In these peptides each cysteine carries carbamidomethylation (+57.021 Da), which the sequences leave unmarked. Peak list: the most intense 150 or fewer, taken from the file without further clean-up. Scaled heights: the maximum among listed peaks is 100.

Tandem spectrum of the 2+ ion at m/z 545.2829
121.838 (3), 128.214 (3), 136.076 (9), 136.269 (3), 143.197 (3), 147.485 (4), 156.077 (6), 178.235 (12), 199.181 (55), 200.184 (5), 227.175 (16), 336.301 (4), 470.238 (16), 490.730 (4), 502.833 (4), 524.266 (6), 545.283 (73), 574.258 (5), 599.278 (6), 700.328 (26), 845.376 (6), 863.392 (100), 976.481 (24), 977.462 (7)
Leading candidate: LLYTEHADK [99%]
Theoretical neutral mass: 1088.5502 Da
Matched intensity: 84%
Source protein: Decaprenyl-diphosphate synthase subunit 2-like (LOC113504721, A0A7E5WRK8)
Protein positions: 372-380
Measured neutral mass: 1088.551 Da
Stretches of unproven order: H6-K9
Labelled peaks: 136.076 is imm Y; 199.181 is a(2); 200.184 is a(2) isotope; 227.175 is b(2); 470.238 is y(4); 545.283 is precursor++; 599.278 is y(5); 700.328 is y(6); 845.376 is y(7)-H2O; 863.392 is y(7); 976.481 is y(8)

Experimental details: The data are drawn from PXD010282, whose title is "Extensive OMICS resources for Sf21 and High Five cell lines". Species listed for the study: Spodoptera frugiperda and Trichoplusia ni. Sample details: strain: High Five; material: cells; extract: tryptic peptides, high pH reversed-phase prefractionated; method: MaxQuant Andromeda peak list, HCD FTMS. The protease here was trypsin. Processing: isotope clusters collapsed and converted to charge 1; other peaks left as measured.